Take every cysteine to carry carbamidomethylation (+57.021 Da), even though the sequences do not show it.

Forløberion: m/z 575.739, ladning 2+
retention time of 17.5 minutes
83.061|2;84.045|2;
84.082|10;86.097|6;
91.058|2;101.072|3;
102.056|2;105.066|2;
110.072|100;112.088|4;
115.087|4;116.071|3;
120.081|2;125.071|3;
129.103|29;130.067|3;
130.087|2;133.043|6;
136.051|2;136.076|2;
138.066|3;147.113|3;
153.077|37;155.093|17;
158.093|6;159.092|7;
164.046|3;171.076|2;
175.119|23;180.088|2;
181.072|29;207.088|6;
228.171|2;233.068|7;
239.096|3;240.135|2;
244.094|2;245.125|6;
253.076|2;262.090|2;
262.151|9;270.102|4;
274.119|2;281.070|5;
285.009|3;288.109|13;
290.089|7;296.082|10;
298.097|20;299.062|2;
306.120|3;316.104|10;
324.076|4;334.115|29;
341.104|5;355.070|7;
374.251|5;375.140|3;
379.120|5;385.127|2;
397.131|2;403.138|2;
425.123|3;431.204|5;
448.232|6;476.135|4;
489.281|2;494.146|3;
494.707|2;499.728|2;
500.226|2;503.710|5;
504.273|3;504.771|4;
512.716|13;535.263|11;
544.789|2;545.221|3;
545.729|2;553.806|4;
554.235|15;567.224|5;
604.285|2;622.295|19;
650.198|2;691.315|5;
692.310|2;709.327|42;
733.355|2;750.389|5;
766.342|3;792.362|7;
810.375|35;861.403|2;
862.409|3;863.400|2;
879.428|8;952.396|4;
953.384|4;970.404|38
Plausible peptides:
* (carb)-HCTSSSWSR (near certain, 99%)
Theoretical neutral mass: 1149.4622 Da; Share of listed intensity explained: 53%; From protein: Basement membrane-specific heparan sulfate proteoglycan core protein (HSPG2, P98160); Observed mass: 1149.463 Da; Order taken from the database: none
Assignments:
  110.072 immonium H
  709.327 y6
  970.404 y8
  153.077 a1
  810.375 y7
  181.072 b1
  175.119 y1
  622.295 y5
  535.263 y4
  262.151 y2
  159.092 immonium W
  792.362 y7-H2O
  133.043 immonium C(cam)
  448.232 y3
  245.125 y2-NH3
  158.093 y1-NH3
  341.104 b2
  567.224 prec-NH3^2
  431.204 y3-NH3
  691.315 y6-H2O
  952.396 y8-H2O
  112.088 immonium R-NH3
  953.384 y8-NH3
  604.285 y5-H2O
  274.119 SW internal

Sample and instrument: Sample species: Homo sapiens. Conditions of this sample: material: lung tissue; clinical group: lung squamous cell carcinoma tumor; method: label-free LC-MS/MS, Q Exactive, basic reversed-phase fractionation; fraction: bRPLC fraction 02. Enzyme used for proteolysis: trypsin. Spectra were acquired by HCD fragmentation.